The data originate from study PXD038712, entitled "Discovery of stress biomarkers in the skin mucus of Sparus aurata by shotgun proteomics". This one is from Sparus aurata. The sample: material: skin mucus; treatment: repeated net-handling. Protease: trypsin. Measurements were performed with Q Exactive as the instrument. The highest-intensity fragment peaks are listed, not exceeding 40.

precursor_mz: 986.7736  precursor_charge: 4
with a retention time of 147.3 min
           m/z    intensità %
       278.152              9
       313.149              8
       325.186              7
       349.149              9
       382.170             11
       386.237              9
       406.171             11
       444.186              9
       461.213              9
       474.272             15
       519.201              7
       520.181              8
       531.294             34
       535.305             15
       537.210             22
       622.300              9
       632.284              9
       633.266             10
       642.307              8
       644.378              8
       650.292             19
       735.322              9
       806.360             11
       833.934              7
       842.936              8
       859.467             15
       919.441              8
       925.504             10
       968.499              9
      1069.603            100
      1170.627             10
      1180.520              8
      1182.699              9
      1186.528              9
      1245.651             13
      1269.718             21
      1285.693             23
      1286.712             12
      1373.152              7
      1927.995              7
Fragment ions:
278.152 → y2
313.149 → internal PSQ
325.186 → internal PIN
349.149 → b3
406.171 → b4
444.186 → internal MPSQ
474.272 → y4
519.201 → b5-H2O
520.181 → b5-NH3
531.294 → y5
535.305 → y10(2+)
537.210 → b5
622.300 → a6
632.284 → b6-H2O
633.266 → b6-NH3
642.307 → internal PSQSIE
644.378 → y6
650.292 → b6
859.467 → y8
1069.603 → y10
1269.718 → y12
Ranking:
  NSFGMIPTSPLPIHTPLMPSQSIEVSLPINTIGPVMK: strong
Mods: none; Bond coverage: 11 of 36; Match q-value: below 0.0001; Protein's organism: Sparus aurata; Precursor neutral mass: 3943.065 Da